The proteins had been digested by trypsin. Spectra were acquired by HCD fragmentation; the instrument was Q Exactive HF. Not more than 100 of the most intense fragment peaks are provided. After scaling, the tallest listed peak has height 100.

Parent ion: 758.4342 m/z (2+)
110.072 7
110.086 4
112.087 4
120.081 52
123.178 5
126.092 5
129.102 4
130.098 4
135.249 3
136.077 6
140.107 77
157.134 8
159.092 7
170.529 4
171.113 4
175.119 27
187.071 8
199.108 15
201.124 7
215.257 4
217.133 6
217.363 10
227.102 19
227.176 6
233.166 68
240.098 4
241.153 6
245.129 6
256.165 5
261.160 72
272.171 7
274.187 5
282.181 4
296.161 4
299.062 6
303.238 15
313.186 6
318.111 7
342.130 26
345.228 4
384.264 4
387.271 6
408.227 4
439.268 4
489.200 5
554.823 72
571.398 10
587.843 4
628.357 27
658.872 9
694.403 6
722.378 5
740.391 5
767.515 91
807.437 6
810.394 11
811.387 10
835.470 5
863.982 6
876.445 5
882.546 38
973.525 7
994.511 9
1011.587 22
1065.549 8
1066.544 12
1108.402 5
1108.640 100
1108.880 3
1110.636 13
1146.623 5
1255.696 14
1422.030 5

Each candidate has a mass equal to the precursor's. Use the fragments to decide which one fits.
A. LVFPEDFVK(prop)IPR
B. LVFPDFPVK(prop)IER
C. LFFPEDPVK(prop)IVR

C

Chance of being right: 90%
Identified fragments: 112.087 imm. R-NH3 | 120.081 imm. F | 175.119 y(1) | 199.108 int. PE-CO | 217.133 int. FP-CO | 227.102 int. PE | 233.166 a(2) | 245.129 int. FP | 261.160 b(2) | 274.187 y(2) | 342.130 int. PED | 384.264 y(6)^2+ | 387.271 y(3) | 408.227 b(3) | 489.200 int. FPED | 554.823 y(9)^2+ | 571.398 y(4) | 628.357 y(10)^2+ | 722.378 int. PEDPVK(prop) | 767.515 y(6) | 882.546 y(7) | 1011.587 y(8) | 1108.640 y(9) | 1255.696 y(10)